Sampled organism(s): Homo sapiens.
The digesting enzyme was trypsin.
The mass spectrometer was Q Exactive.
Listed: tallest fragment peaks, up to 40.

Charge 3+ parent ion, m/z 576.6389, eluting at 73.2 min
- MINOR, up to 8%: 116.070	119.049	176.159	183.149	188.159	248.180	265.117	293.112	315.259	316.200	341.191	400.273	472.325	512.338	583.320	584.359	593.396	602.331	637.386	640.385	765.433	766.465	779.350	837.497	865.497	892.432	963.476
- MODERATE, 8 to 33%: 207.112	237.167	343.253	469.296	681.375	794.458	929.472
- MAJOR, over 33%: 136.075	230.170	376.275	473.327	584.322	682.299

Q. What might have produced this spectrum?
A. [TMT6plex]-IGS[Phospho]DPLAYEPK[TMT6plex] [99%]

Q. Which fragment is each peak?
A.
y2+ 473.327
b4-H3PO4+ 584.322
immonium Y 136.075
y1+ 376.275
intact tag 230.170
b4+ 682.299
b3-H3PO4+ 469.296
b6-H3PO4+ 794.458
y2++ 237.167
b1+ 343.253
b5-H3PO4+ 681.375
b7-H3PO4+ 865.497
a1+ 315.259
b2+ 400.273
y3-H2O+ 584.359
b6+ 892.432
int. YE-CO 265.117
b7+ 963.476
b5+ 779.350
y4+ 765.433
int. YE 293.112

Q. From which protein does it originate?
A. Sodium/hydrogen exchanger 1 (SLC9A1, P19634), residues 701 to 711.

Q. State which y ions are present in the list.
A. y1, y2 and y4.

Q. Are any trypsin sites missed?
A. None.